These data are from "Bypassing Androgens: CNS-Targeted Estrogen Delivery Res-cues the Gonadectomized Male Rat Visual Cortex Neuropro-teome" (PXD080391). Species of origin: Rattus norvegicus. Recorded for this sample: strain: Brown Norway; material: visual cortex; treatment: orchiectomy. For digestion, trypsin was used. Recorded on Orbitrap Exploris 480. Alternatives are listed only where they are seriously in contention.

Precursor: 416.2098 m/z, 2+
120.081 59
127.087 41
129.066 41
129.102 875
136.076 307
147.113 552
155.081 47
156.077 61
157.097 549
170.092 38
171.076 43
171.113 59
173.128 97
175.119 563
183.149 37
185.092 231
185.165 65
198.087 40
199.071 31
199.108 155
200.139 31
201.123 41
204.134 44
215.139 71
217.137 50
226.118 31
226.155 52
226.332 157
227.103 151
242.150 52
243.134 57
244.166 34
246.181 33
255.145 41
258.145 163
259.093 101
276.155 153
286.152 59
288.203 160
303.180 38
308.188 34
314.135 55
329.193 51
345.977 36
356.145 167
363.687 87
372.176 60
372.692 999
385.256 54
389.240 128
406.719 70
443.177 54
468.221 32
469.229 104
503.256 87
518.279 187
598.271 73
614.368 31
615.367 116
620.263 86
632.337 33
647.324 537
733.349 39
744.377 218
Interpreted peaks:
| m/z | ion |
|---|---|
| 147.113 | y1 |
| 276.155 | y2 |
| 389.240 | y3 |
| 518.279 | y4 |
| 647.324 | y5 |
| 744.377 | y6 |
| 372.692 | y6²⁺ |
| 185.092 | b2 |
| 314.135 | b3 |
| 443.177 | b4 |
| 129.102 | y1-H2O |
| 258.145 | y2-H2O |
| 363.687 | y6-H2O²⁺ |
| 157.097 | a2 |
| 199.108 | internal PE-CO |
| 215.139 | internal EL-CO |
| 227.103 | internal PE |
| 243.134 | internal EL |
| 259.093 | internal EE |
| 356.145 | internal PEE |
| 372.176 | internal EEL |
| 469.229 | internal PEEL |
| 598.271 | internal PEELE |
Peptide call: SPEELEK (0.50); or SPEEIEK (0.50)
Mass alone cannot separate the I and L versions.
Measured neutral mass: 830.405 Da